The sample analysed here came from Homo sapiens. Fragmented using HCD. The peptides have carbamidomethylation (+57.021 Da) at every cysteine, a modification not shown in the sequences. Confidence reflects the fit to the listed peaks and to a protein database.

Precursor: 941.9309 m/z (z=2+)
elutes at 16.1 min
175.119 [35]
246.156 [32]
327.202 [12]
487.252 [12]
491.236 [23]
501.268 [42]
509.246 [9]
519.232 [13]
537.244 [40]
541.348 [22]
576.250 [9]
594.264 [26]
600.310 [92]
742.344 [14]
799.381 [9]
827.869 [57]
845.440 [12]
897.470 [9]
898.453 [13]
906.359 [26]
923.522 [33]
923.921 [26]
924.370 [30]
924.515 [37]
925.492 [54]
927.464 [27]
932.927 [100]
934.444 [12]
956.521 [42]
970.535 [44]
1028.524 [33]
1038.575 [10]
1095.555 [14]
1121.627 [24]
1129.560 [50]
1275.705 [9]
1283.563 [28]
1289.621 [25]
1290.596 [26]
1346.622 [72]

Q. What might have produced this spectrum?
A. EVGGGHGCTSPPFPQEAR
Conf.: 0.99

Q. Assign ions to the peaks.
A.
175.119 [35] y1
246.156 [32] y2
327.202 [12] unassigned
487.252 [12] unassigned
491.236 [23] unassigned
501.268 [42] unassigned
509.246 [9] a6
519.232 [13] b6-H2O
537.244 [40] b6
541.348 [22] unassigned
576.250 [9] b7-H2O
594.264 [26] b7
600.310 [92] y5
742.344 [14] y13++
799.381 [9] unassigned
827.869 [57] y16++
845.440 [12] unassigned
897.470 [9] unassigned
898.453 [13] unassigned
906.359 [26] unassigned
923.522 [33] unassigned
923.921 [26] unassigned
924.370 [30] b10-H2O
924.515 [37] unassigned
925.492 [54] unassigned
927.464 [27] unassigned
932.927 [100] precursor-H2O++
934.444 [12] unassigned
956.521 [42] unassigned
970.535 [44] unassigned
1028.524 [33] y9
1038.575 [10] unassigned
1095.555 [14] unassigned
1121.627 [24] unassigned
1129.560 [50] y10
1275.705 [9] unassigned
1283.563 [28] b13
1289.621 [25] unassigned
1290.596 [26] unassigned
1346.622 [72] y12

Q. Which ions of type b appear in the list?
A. b6, b7 and b13.